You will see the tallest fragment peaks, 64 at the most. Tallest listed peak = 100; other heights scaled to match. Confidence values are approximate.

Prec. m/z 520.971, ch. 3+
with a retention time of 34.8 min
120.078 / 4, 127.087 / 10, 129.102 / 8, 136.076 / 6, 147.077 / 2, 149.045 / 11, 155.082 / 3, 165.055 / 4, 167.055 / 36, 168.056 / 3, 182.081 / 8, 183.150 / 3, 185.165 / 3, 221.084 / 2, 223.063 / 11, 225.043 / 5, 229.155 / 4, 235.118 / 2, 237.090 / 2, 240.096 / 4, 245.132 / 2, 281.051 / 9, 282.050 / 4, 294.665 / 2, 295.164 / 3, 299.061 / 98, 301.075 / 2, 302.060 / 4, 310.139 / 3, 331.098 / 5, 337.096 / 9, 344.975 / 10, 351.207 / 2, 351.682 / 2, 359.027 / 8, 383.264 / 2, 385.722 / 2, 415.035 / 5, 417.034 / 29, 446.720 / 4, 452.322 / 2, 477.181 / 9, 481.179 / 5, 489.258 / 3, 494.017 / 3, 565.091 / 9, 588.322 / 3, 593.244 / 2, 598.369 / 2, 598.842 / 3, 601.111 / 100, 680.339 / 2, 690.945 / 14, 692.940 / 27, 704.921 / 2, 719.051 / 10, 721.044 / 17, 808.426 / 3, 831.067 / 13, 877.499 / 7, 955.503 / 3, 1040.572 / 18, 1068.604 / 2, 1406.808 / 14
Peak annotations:
y1 +Q: 147.077
y2 +Y: 310.139
y5 +NQK: 680.339
y6 +K: 808.426
y7 +F: 955.503
y8 +L: 1068.604
y9(2+) +K: 598.842
y11 +PL: 1406.808
b2 +GP: 155.082
a2: 127.087
F immonium: 120.078
Y immonium: 136.076
Peptide: GPPLKLFKNQKYQ
Assignment confidence: high
Formula: C74H117N19O18
Matched intensity: 9%
Cleavages seen: 8 of 12
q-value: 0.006
Protein: Calpain-6 (CAPN6, Q9Y6Q1)
Location: 2-14
Protein's organism: Homo sapiens
Order taken from the database: G1-P2, P3-L4, N9-K11

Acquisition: The biological material was derived from Homo sapiens. The study identifies influenza B virus peptides presented by HLA-B*07:02, -B*08:01 and -B*35:01, using C1R B-lymphoblastoid cells transfected with each allele, infected with influenza B or left uninfected, and profiling HLA class I immunopeptidomes. This deposit holds the uninfected C1R.B*07:02 and C1R.B*35:01 samples, each split into 9 peptide fraction pools. Conditions of this sample: strain: C1R.B*35:01; material: B-lymphoblastoid cells; genotype: transfected with HLA-B*35:01; treatment: uninfected; extract: HLA class I peptides immunopurified with W6/32 antibody; fraction: pool 7. Prep note: protease digestion skipped. What were the spectra measured on? Q Exactive.